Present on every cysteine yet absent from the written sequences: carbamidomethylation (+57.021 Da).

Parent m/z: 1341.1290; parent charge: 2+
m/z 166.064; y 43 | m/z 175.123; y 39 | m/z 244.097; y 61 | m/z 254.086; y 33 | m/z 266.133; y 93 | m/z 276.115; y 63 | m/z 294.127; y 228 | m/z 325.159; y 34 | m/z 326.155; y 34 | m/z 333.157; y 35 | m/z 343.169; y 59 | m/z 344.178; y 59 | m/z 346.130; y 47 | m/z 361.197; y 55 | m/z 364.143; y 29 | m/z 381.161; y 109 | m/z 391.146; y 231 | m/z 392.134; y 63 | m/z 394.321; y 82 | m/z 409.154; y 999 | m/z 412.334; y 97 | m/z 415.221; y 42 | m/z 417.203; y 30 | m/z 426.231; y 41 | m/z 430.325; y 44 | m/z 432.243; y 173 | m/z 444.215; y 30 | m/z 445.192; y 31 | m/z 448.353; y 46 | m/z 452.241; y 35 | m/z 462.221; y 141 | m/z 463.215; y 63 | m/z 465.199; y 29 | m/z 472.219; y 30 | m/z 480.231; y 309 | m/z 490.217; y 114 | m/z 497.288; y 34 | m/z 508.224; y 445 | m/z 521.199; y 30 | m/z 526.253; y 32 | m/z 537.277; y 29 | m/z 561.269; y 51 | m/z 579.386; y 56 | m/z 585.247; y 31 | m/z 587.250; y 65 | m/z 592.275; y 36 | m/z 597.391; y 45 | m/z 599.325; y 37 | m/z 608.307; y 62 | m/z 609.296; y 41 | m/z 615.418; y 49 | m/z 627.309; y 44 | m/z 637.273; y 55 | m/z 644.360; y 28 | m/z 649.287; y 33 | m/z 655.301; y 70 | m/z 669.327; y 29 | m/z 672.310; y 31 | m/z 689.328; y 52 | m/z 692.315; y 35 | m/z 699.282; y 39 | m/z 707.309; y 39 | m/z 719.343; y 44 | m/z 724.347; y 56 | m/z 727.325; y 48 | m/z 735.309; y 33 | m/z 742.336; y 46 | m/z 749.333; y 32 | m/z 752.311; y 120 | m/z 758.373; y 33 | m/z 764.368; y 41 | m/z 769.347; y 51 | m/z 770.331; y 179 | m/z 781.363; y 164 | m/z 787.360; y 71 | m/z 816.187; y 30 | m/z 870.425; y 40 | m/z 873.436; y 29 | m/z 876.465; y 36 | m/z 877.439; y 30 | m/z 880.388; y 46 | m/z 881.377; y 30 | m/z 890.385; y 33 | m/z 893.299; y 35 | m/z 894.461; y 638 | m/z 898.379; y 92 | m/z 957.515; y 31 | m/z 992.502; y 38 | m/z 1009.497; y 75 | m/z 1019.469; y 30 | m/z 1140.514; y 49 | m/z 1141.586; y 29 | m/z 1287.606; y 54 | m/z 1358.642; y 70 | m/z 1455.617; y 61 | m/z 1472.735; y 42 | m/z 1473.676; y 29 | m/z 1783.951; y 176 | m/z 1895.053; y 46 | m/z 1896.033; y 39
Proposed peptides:
1. [Dimethyl]-HQDVFDQPTLNAFMDLGYEAWR (90%)
Theoretical neutral mass: 2680.2380 Da; Error: +2.0 ppm; Share of listed intensity explained: 32%; Backbone bonds with an ion: 14 of 21; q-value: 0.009; From protein: Fumarylacetoacetase (FAH, A0A671THW5); Protein positions: 76-97; Organism: Sparus aurata; Order not shown by the fragments: H1-F5, P8-N11
Ions assigned: y1+ (175.123), internal-NAF (333.157), internal-QDV (343.169), y2-NH3+ (344.178), y2+ (361.197), y3-NH3+ (415.221), internal-PTLN (426.231), y3+ (432.243), internal-LGYE (463.215), y4+ (561.269), b5+ (655.301), b12-NH3++ (689.328), y5-NH3+ (707.309), y5+ (724.347), b6-H2O+ (752.311), b6+ (770.331), y6+ (781.363), a7+ (870.425), y7-H2O+ (876.465), y7-NH3+ (877.439), b7-H2O+ (880.388), b7-NH3+ (881.377), y7+ (894.461), b7+ (898.379), y8+ (1009.497), y9+ (1140.514), y10+ (1287.606), y11+ (1358.642), y12-NH3+ (1455.617)

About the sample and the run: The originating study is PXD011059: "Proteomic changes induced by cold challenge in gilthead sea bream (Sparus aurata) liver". Species: Sparus aurata. Experimental condition: material: liver (pool of three fish); time: t1 (end of 4-week cooling to 11 °C); medium: experimental feed formulation; setting: recirculating aquaculture system tanks; extract: urea/thiourea/CHAPS protein extract, filter-aided tryptic digest. The peptides result from digestion with trypsin. Tandem mass spectra were obtained on Q-Tof Ultima.